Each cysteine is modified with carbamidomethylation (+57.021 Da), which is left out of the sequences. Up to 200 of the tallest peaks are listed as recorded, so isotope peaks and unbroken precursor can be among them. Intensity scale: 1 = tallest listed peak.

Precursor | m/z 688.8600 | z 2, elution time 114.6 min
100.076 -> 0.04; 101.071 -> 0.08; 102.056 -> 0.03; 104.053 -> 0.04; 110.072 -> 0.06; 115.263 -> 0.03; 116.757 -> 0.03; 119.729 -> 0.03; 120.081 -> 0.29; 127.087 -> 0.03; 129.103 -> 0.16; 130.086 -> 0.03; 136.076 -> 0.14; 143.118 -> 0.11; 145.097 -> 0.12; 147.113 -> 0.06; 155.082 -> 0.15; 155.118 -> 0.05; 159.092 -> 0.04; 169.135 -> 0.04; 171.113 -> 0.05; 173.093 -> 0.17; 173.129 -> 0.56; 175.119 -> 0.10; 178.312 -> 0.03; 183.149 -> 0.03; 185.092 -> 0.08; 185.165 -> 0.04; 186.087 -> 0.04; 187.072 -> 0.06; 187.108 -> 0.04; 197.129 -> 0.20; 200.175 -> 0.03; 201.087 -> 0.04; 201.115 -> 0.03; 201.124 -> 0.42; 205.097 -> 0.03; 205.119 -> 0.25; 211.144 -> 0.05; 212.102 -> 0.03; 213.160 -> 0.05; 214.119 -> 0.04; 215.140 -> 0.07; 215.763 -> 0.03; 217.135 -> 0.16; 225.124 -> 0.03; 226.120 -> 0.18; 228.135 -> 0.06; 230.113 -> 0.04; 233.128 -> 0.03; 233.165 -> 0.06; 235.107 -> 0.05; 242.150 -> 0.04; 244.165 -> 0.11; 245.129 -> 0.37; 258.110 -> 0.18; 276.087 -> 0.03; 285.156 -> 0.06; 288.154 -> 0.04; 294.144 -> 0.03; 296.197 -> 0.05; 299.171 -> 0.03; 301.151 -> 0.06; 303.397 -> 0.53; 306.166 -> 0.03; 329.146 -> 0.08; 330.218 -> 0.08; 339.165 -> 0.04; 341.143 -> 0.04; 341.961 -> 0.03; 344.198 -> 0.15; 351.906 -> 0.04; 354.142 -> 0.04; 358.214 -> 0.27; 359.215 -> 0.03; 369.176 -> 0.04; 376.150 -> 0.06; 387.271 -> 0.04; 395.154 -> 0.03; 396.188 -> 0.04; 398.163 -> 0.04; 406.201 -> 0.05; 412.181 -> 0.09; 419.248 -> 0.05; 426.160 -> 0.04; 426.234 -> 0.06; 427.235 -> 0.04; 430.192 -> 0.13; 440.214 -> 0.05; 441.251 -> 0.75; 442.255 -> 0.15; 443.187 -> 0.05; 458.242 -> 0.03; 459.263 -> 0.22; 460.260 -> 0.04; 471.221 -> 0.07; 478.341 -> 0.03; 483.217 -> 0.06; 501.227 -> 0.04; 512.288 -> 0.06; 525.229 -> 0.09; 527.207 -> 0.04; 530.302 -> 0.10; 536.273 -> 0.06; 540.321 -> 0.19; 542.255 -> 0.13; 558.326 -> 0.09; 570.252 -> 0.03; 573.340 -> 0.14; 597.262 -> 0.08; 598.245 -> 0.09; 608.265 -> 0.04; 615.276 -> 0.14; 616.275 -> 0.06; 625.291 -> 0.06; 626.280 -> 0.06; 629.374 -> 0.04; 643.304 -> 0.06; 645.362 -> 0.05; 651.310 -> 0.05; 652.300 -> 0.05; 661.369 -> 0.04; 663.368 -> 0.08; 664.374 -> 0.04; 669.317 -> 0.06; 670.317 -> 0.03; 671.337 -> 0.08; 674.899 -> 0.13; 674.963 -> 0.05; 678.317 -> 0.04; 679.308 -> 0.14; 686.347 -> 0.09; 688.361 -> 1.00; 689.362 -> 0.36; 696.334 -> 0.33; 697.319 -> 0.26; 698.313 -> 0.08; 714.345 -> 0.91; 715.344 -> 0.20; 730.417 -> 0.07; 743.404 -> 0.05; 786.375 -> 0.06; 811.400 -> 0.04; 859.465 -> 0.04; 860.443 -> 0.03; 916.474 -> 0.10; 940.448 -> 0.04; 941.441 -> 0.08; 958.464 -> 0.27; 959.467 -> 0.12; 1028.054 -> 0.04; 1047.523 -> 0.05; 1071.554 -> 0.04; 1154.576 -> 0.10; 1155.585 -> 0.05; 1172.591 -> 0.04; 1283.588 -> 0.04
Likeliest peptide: ATAGEANVPFITVS
Match probability: 0.99
Modified residues: none; Intensity explained: 38%; Bonds covered: 10 of 13; Measured neutral mass: 1375.705 Da; Stretches of unproven order: A1-T2, A3-G4, V13-S14
Ion assignments:
Imm-E	102.06
Imm-F	120.08
a2	145.10
b2-H2O	155.08
b2	173.09
y2-H2O	187.11
y2	205.12
internal-TAG-H2O	212.10
b3-H2O	226.12
internal-TAG	230.11
internal-AGE	258.11
internal-ANV	285.16
y3-H2O	288.15
b4	301.15
y3	306.17
internal-AGEA	329.15
internal-VPF	344.20
internal-PFI	358.21
internal-PFI isotope	359.22
b5-H2O	412.18
y4	419.25
b5	430.19
internal-NVPF	458.24
internal-PFIT	459.26
b6-H2O	483.22
b6	501.23
internal-PFITV	558.33
b7-H2O	597.26
b7-NH3	598.25
b7	615.28
b7 isotope	616.28
y6-H2O	645.36
y6	663.37
y6 isotope	664.37
a8	686.35
b8-H2O	696.33
b8-NH3	697.32
b8	714.35
b8 isotope	715.34
b9	811.40
y8-NH3	859.47
b10-H2O	940.45
b10-NH3	941.44
b10	958.46
b10 isotope	959.47
b11	1071.55
b12-H2O	1154.58
b12-H2O isotope	1155.59
b12	1172.59

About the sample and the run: The sample analysed here came from Drosophila melanogaster. The protease here was trypsin. Fragmentation technique: HCD.